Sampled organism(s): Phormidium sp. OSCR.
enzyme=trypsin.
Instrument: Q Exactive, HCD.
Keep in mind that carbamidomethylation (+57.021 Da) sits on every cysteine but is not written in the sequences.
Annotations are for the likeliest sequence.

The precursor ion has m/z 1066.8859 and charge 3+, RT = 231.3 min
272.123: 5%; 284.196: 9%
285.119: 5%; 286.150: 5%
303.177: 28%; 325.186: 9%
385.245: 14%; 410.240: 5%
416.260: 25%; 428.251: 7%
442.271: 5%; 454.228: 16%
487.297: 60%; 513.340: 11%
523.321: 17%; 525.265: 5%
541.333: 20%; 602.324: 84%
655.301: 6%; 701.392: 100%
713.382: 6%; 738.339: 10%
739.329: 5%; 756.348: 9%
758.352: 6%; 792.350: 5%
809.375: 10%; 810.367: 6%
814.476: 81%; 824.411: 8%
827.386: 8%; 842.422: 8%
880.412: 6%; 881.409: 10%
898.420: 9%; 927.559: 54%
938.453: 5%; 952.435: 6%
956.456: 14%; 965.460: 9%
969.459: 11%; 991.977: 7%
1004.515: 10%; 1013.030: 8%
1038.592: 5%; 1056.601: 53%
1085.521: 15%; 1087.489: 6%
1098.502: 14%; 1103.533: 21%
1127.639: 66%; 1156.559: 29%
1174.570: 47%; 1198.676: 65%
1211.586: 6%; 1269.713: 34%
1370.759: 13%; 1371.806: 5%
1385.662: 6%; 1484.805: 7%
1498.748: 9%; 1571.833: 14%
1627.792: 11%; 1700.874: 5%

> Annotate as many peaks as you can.
303.177 y2 | 416.260 y3 | 487.297 y4 | 602.324 y5 | 701.392 y6 | 814.476 y7 | 927.559 y8 | 1056.601 y9 | 1127.639 y10 | 1198.676 y11 | 1269.713 y12 | 1370.759 y13 | 1484.805 y14 | 1571.833 y15 | 1700.874 y16 | 1013.030 y19 2+ | 284.196 b3 | 385.245 b4 | 541.333 b6 | 713.382 b8 | 842.422 b9 | 956.456 b11 | 1103.533 b12 | 1174.570 b13 | 1385.662 b15 | 1498.748 b16 | 1627.792 b17 | 286.150 y2-NH3 | 1038.592 y9-H2O | 1004.515 y19-NH3 2+ | 523.321 b6-H2O | 824.411 b9-H2O | 938.453 b11-H2O | 1085.521 b12-H2O | 1156.559 b13-H2O | 513.340 a6 | 272.123 int VGD | 325.186 int PNL | 454.228 int PNLE | 655.301 int PNLESN

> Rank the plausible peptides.
GLLTGVGDEGGFAPNLESNTAAAELLVDAIQR
Confidence: 0.99
Not ruled out: none close